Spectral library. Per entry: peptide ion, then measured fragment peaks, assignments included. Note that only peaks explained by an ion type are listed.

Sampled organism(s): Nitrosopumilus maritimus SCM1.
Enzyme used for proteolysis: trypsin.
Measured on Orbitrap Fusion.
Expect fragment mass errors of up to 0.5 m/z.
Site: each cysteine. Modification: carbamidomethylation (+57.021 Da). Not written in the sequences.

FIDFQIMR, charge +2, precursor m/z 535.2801
175.0/7 y1
233.2/59 a2
261.1/10 b2
306.2/5 y2
376.2/11 b3
377.2/1 b3 M+1
419.3/6 y3
547.4/8 y4
548.3/3 y4 M+1
694.4/20 y5
695.4/8 y5 M+1
809.5/100 y6
810.4/44 y6 M+1
922.5/11 y7
923.6/5 y7 M+1
Match probability: 0.99

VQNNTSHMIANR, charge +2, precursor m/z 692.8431
175.1/18 y1
211.1/22 b2-NH3
228.2/50 b2
289.1/14 y2
342.2/11 b3
360.2/52 y3
361.3/10 y3 M+1
473.3/37 y4
522.3/11 y9++
579.4/65 y10++
604.4/53 y5
605.4/10 y5 M+1
626.3/14 b6-H2O
643.4/38 y11++
683.9/35 p-H2O++
741.4/40 y6
742.4/10 y6 M+1
828.4/67 y7
829.5/16 y7 M+1
912.5/17 b8 or y8-NH3
929.5/44 y8
930.5/18 y8 M+1
1025.5/17 b9
1043.5/31 y9
1044.5/19 y9 M+1
1140.6/17 y10-NH3
1157.6/100 y10
1158.6/58 y10 M+1
Match probability: 0.99

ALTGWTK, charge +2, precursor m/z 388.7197
129.2/18 y1-H2O
147.1/17 y1
157.2/100 a2
159.1/34 imm. W
185.1/25 b2
230.2/11 y2-H2O
248.2/42 y2
286.2/8 b3
434.3/14 y3
474.3/9 y4-NH3
475.3/3 y4-NH3 M+1
491.3/20 y4
492.3/6 y4 M+1
574.3/6 y5-H2O
592.3/74 y5
593.3/24 y5 M+1
602.3/16 a6
687.4/6 y6-H2O
705.4/7 y6
706.4/3 y6 M+1
Match probability: 0.99